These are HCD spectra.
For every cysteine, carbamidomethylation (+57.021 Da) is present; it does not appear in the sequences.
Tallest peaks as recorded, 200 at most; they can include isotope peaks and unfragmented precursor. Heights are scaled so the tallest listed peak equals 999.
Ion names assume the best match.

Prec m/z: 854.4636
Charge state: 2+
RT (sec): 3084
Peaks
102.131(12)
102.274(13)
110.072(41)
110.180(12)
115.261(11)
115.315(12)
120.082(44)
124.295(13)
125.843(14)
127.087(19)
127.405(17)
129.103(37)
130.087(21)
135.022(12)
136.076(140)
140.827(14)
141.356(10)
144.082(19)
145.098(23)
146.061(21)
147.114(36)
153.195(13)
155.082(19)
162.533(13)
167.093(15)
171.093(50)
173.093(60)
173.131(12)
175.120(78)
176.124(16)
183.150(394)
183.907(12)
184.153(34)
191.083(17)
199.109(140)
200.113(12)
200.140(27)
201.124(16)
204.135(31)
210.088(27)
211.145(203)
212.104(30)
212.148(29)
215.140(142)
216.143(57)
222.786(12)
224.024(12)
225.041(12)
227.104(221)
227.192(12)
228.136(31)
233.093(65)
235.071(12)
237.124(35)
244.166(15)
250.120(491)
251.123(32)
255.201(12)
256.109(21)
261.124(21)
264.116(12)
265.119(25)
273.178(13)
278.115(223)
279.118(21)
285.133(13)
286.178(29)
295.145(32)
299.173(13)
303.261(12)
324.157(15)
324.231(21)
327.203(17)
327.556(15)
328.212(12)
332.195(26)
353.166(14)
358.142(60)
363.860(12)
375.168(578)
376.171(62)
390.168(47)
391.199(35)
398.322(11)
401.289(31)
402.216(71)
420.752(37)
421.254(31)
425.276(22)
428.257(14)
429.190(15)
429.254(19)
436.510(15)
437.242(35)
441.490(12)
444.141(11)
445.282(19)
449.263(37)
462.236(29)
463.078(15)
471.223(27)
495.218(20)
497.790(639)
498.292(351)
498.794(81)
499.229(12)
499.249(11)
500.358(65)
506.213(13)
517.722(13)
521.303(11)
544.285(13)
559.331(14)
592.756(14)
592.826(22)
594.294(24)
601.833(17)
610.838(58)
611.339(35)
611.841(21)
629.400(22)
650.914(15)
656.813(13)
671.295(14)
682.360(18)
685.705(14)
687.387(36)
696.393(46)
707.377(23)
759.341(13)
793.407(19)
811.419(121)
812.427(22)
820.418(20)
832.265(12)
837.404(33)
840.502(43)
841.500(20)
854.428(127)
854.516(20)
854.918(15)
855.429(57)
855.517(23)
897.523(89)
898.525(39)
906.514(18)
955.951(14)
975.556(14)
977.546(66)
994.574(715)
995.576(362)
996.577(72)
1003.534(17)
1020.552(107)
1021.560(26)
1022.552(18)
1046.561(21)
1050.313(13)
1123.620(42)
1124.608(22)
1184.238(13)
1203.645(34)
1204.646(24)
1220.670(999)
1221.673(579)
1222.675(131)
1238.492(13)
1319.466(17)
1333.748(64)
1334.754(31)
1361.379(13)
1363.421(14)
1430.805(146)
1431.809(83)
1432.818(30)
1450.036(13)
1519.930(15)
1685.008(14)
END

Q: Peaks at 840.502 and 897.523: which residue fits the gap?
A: The interval measures 57.021 and matches glycine (G), residue mass 57.021.

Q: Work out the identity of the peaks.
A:
175.120 y1
401.289 y3
500.358 y4
629.400 y5
840.502 y7
420.752 y7++
897.523 y8
449.263 y8++
994.574 y9
497.790 y9++
1123.620 y10
1220.670 y11
610.838 y11++
1333.748 y12
1430.805 y13
278.115 b2
375.168 b3
977.546 y9-NH3
1203.645 y11-NH3
601.833 y11-H2O++
358.142 b3-NH3
471.223 b4-NH3
250.120 a2
127.087 internal PG-CO
155.082 internal PG
183.150 internal PI-CO
199.109 internal PE-CO
211.145 internal PI
212.104 internal PN
227.104 internal PE
261.124 internal YP
324.157 internal PEP
437.242 internal PIPE
594.294 internal PGPNEV
136.076 imm Y
176.124 y1 isotope
184.153 internal PI-CO isotope
200.113 internal PE-CO isotope
212.148 internal PI isotope
251.123 a2 isotope
279.118 b2 isotope
376.171 b3 isotope
421.254 y7++ isotope
498.292 y9++ isotope
498.794 y9++ 2nd isotope
611.339 y11++ isotope
611.841 y11++ 2nd isotope
841.500 y7 isotope
898.525 y8 isotope
995.576 y9 isotope
996.577 y9 2nd isotope
1204.646 y11-NH3 isotope
1221.673 y11 isotope
1222.675 y11 2nd isotope
1334.754 y12 isotope
1431.809 y13 isotope
1432.818 y13 2nd isotope

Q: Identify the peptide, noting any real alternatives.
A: {"NYPIPEPGPNEVLLR": 0.99}